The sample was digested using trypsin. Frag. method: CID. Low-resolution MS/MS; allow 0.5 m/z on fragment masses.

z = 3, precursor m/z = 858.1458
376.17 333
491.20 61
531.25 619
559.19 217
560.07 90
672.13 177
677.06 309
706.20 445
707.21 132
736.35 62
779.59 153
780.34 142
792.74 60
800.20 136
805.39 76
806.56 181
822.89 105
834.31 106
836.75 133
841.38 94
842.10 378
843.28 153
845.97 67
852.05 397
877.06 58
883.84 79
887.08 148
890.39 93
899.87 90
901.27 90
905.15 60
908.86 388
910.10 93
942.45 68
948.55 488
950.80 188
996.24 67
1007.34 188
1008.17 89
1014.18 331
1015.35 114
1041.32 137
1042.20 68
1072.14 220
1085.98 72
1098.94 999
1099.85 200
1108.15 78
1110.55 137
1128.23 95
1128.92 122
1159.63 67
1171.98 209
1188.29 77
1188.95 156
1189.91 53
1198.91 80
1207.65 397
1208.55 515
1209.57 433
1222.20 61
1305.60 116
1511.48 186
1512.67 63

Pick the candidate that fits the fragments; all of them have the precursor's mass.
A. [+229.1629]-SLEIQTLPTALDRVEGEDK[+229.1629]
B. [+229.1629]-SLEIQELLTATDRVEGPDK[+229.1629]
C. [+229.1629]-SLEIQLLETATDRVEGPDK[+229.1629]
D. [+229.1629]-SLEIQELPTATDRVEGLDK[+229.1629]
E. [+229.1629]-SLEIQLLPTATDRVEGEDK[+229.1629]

Option A, [+229.1629]-SLEIQTLPTALDRVEGEDK[+229.1629]. Series b and y, matched ions: 24 for A, 15 for B, 13 for C, 15 for D and 20 for E.

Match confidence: almost certain, 99%
Peak labels:
y1+	376.17
y2+	491.20
y4+	677.06
y6+	905.15
y12++	779.59
y13++	836.75
y15++	950.80
y16++	1007.34
y17++	1072.14
y18++	1128.92
b3+	559.19
b4+	672.13
b5+	800.20
b6+	901.27
b7+	1014.18
b12+	1511.48
b13++	834.31
b14++	883.84
b15++	948.55
b17++	1041.32
b18++	1098.94
b7-H2O+	996.24
y7++ or a3+	531.25
y14++ or y6-H2O+	887.08
precursor-H2O+++	852.05
b3+ isotope	560.07
b7+ isotope	1015.35
b12+ isotope	1512.67